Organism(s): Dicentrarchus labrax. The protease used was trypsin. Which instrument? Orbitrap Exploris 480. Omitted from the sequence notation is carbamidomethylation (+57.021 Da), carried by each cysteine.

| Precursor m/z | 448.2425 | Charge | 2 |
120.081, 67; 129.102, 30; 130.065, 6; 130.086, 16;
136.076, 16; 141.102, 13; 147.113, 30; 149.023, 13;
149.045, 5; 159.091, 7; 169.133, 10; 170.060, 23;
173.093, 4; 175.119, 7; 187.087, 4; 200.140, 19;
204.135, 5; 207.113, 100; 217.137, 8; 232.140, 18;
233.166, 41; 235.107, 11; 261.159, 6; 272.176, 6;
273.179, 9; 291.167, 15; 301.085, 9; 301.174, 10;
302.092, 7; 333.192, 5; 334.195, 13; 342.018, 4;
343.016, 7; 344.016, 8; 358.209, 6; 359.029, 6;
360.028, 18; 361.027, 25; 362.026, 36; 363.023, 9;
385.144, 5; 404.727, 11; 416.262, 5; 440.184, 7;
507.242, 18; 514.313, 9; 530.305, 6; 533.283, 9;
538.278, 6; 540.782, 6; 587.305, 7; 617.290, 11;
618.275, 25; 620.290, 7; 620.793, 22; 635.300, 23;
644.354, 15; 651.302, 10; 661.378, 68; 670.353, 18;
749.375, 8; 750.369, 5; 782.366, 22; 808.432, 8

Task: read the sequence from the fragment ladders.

The precursor appears at m/z 448.2425 with charge 2+; its neutral mass is 894.470 Da.

The y series is read from the C-terminus and starts from water plus a proton (19.018):
y1 147.113: +128.095 = K
y2 261.159: +114.046 = N
y3 358.209: +97.050 = P
y4 514.313: +156.104 = R
y5 661.378: +147.065 = F
From: last y ion; to: whole peptide (MH+); difference: 234.10 = a gap that fits A + Y, or F + S, or H + P (order open)

b fragments, read from the N-terminus, starting with one proton (1.007):
b2 235.107: +234.100 = a gap that fits A + Y, or F + S, or H + P (order open)
b4 538.278: +303.171 = a gap that fits F + R (order open)
b6 749.375: +211.097 = a gap that fits N + P (order open)
Last b ion to MH+ minus water: 128.09 = K

What the steps support is [234.100]FRPNK; they leave the rest open.

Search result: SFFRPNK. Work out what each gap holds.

SF accounts for the 234.100 gap (calc. 234.100).
The whole peptide comes to 894.471 Da, against 894.470 measured.

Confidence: firm, 99%
Identified fragments: 120.08 imm(F) | 129.10 y1-H2O | 130.09 y1-NH3 | 147.11 y1 | 207.11 a2 | 235.11 b2 | 261.16 y2 | 358.21 y3 | 404.73 y6++ | 514.31 y4 | 538.28 b4 | 644.35 y5-NH3 | 661.38 y5 | 749.38 b6
Further peaks fit a co-eluting peptide: LFQSESGK/2 at m/z 448.23, with 204.14 y2 | 291.17 y3 | 507.24 y5 | 635.30 y6 | 782.37 y7